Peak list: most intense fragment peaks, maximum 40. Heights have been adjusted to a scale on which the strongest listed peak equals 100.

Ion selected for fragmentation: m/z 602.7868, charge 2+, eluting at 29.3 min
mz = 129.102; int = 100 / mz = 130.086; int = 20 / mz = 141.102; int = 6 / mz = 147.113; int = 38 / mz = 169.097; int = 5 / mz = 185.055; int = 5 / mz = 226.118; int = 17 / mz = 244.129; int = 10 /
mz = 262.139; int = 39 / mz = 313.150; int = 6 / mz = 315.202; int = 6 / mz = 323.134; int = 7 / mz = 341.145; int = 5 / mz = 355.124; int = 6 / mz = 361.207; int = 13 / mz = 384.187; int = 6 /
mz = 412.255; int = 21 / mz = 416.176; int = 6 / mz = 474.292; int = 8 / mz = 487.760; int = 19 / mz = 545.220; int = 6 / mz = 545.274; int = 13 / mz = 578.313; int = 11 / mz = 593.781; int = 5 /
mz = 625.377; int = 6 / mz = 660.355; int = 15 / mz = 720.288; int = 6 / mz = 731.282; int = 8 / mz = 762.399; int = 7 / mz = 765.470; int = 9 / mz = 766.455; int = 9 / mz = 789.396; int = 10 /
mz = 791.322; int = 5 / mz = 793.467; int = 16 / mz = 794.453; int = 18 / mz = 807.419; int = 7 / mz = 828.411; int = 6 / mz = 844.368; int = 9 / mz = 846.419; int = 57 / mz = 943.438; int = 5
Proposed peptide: DDKGEGELVDK
ID confidence: secure, 99%
Molecular formula: C49H81N13O22
Monoisotopic mass: 1203.5619 Da
Mass error: -2.4 ppm
Intensity explained: 69%
Protein: 6-phosphogluconate dehydrogenase, decarboxylating (Mp_6g16320, A0AAF6BSN3)
Protein positions: 248-258
Protein's organism: Marchantia polymorpha
Observed mass: 1203.559 Da
Stretches of unproven order: G6-E7
Marked peaks:
y1-18	129.102
y1-17	130.086
y1	147.113
y2-18	244.129
y2	262.139
b3-18	341.145
y3	361.207
b4	416.176
y4	474.292
y9^2+	487.760
b5	545.220
y10^2+	545.274
precursor-18^2+	593.781
y6	660.355
b7	731.282
y7	789.396
y8-18	828.411
b8	844.368
y8	846.419
b9	943.438

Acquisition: The analysed material came from Marchantia polymorpha. Digestion enzyme: trypsin. MS instrument: Orbitrap Exploris 480 | fragmentation: HCD.